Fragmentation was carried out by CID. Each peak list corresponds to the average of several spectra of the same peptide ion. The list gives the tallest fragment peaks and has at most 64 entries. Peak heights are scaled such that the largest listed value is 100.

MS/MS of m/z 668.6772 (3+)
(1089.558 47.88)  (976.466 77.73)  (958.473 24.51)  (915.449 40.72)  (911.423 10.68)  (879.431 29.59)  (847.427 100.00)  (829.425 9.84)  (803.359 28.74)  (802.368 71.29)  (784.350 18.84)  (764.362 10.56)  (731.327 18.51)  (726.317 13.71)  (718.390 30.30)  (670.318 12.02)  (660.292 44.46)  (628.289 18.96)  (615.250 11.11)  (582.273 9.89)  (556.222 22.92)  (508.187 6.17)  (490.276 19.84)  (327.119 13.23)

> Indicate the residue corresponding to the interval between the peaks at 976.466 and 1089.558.
The step is 113.092; leucine or isoleucine (L/I) has residue mass 113.084 and matches it.

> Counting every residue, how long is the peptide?
The peptide is 18 residues long.

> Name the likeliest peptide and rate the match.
{"VFSPNDAALLEEDLETLK": 0.99}

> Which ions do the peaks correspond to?
ion	m/z
y4	490.276
PNDAAL internal	582.273
b6	660.292
y6	718.390
b7	731.327
b8-H2O	784.350
b8	802.368
b8 M+1	803.359
y7-H2O	829.425
y7	847.427
y16++	879.431
b9	915.449
y8-H2O	958.473
y8	976.466
y9	1089.558

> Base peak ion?
The signal at m/z 847.427 is annotated y7: the last 7 residues (EDLETLK), charge 1+.

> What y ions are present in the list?
y4, y6, y7, y8, y9 and y16.